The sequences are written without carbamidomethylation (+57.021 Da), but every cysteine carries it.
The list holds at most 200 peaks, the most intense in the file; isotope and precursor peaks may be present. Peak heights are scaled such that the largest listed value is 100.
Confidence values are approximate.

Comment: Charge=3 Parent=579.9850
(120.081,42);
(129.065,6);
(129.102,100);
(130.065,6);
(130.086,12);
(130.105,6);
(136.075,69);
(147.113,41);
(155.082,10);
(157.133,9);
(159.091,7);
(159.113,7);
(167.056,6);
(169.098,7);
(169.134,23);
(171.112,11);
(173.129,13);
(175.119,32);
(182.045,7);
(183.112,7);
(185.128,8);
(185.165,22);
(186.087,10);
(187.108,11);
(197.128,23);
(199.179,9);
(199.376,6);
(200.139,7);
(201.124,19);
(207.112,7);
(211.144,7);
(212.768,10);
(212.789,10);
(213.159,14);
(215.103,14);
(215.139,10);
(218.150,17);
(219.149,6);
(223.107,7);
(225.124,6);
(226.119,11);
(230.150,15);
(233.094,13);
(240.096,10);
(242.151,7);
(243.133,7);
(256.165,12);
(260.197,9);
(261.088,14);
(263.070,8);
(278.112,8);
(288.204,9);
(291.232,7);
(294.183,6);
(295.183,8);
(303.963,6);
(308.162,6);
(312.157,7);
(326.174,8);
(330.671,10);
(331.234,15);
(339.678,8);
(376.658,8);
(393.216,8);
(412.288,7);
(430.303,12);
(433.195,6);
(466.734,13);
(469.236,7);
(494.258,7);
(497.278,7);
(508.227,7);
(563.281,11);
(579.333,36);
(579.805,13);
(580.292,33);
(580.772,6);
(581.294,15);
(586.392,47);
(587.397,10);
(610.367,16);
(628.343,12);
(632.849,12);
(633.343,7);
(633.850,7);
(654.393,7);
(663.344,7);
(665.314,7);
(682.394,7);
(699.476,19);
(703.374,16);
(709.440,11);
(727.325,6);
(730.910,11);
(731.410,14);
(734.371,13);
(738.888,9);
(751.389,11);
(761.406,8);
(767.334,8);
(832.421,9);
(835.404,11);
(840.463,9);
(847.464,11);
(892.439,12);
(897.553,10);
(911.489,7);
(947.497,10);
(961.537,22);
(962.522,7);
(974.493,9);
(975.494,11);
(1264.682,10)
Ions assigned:
147.113: y1 +K
218.150: y2 +A
331.234: y3 +L
430.303: y4 +V
586.392: y6 +GV
699.476: y7 +L
961.537: y9 +DM(+15.99)
230.150: b2 +TK
393.216: b3 +Y
494.258: b4 +T
339.678: b6++ +SP
892.439: b8 +VD
129.102: y1-H2O
130.086: y1-NH3
200.139: y2-H2O
201.124: y2-NH3
563.281: b5-H2O
330.671: b6-H2O++
256.165: internal GVV
312.157: internal PVD
136.075: imm. Y
130.105: y1-H2O iso1
587.397: y6 iso1
What it could be:
- TKYTSPVDM(+15.99)LGVVLAK, 99%
PTMs: oxidation on M9
Monoisotopic mass: 1736.9383 Da
Error: -2.9 ppm
Backbone bonds with an ion: 12 of 15
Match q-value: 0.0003
From protein: Nebulin (Neb, A0A571BF58)
Location: 2350-2365
Species: Mus musculus
Observed mass: 1736.933 Da
Order taken from the database: T1-K2, S5-P6, G11-V12

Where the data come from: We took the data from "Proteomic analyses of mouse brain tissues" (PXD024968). Sample origin: Mus musculus. Protease: trypsin. Spectra were acquired by HCD fragmentation; the instrument was Q Exactive HF.